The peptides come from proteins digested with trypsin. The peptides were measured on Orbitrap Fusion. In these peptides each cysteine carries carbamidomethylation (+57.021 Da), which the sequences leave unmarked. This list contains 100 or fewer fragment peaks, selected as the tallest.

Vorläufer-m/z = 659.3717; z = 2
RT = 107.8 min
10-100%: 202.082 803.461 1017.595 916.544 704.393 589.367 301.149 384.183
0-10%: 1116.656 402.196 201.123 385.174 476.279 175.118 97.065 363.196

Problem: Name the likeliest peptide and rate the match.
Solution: SNVTLVDIISTR [99%]

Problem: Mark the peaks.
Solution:
175.118,y1
201.123,internal VT
202.082,b2
301.149,b3
363.196,y3
384.183,b4-H2O
385.174,b4-NH3
402.196,b4
476.279,y4
589.367,y5
704.393,y6
803.461,y7
916.544,y8
1017.595,y9
1116.656,y10